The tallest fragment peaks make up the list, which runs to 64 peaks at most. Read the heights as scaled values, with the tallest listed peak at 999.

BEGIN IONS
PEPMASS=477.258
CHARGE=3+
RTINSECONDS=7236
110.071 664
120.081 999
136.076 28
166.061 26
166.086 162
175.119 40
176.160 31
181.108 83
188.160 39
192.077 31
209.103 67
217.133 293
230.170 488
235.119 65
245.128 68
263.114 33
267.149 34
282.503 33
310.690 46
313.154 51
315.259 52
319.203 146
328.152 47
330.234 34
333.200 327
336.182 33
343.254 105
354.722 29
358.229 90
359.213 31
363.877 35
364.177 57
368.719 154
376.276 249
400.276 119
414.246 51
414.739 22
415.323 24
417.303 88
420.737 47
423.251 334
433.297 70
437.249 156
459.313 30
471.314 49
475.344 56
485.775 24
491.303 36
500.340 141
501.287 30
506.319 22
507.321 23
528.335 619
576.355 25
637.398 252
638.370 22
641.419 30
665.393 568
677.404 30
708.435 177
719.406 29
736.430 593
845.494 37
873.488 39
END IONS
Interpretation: [TMT6plex]-LGQHAHPFFF
Conf.: very high
Other possibilities: none close
Modifications: a TMT 6/10/11-plex tag on the N-terminus | Bonds covered: 9 of 9 | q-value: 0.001 | Peptide ends: one end was not made by the enzyme
Peak annotations:
  110.07 imm(H)
  120.08 imm(F)
  166.09 y1
  181.11 HA-28 internal
  209.10 HA internal
  217.13 PF-28 internal
  230.17 whole tag
  235.12 HP internal
  245.13 PF internal
  313.15 y2
  315.26 a1
  333.20 b4^2
  343.25 b1
  368.72 b5^2
  400.28 b2
  437.25 b6^2
  485.78 b7^2
  500.34 a3
  528.34 b3
  637.40 a4
  665.39 b4
  708.44 a5
  719.41 b5-17
  736.43 b5
  845.49 a6
  873.49 b6

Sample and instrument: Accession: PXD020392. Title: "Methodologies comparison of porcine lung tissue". Organism: Sus scrofa domesticus. Sample details: material: lung tissue; tmt mix: control and hydrogen sulfide inhalation lung samples; fraction: fraction 4. The digesting enzyme was trypsin. Instrument = Orbitrap Fusion Lumos; fragmentation = HCD.